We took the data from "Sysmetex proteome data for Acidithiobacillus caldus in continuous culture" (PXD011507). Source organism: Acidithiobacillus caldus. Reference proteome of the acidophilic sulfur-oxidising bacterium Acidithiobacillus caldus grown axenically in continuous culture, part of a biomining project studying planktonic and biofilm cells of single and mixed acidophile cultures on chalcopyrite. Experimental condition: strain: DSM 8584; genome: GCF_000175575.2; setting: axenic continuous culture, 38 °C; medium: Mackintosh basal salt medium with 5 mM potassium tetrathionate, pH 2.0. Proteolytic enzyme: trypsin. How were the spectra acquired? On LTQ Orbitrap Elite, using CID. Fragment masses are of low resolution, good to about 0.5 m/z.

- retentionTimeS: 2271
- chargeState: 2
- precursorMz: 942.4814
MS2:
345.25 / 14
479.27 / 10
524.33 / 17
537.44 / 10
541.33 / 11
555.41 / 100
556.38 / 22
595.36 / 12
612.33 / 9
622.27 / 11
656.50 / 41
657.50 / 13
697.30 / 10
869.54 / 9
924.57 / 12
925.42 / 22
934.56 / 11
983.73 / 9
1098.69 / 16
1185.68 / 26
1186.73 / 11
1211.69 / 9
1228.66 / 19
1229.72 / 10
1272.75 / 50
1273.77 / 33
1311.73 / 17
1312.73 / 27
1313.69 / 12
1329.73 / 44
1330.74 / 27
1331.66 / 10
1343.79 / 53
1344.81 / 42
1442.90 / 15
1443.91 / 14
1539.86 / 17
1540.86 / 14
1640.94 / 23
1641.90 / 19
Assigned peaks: 345.25 y(3) | 524.33 b(6)-17 | 537.44 y(5)-18 | 541.33 b(6) | 555.41 y(5) | 556.38 y(5) isotope | 595.36 b(7)-17 | 612.33 b(7) | 656.50 y(6) | 657.50 y(6) isotope | 869.54 y(8) | 983.73 y(9) | 1098.69 y(10) | 1185.68 y(11) | 1186.73 y(11) isotope | 1211.69 b(13)-17 | 1228.66 b(13) | 1229.72 b(13) isotope | 1272.75 y(12) | 1273.77 y(12) isotope | 1311.73 b(14)-18 | 1312.73 b(14)-17 | 1313.69 b(14)-17 isotope | 1329.73 b(14) | 1330.74 b(14) isotope | 1343.79 y(13) | 1344.81 y(13) isotope | 1442.90 y(14) | 1443.91 y(14) isotope | 1539.86 b(16) | 1540.86 b(16) isotope | 1640.94 b(17) | 1641.90 b(17) isotope
Candidate: ANANAVASSDNNVTPLTPK (almost certain)
Molecular formula: C78H130N24O30; Monoisotopic mass: 1882.9385 Da; Precursor mass error: +5.2 ppm; Intensity explained: 90%; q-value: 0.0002; Protein: Uncharacterized protein (BAE27_08040, A0A1E7YMT1); Residues: 2-20; Species: Acidithiobacillus caldus; Observed mass: 1882.948 Da; Order taken from the database: A1-A5, N12-V13, P15-L16, P18-K19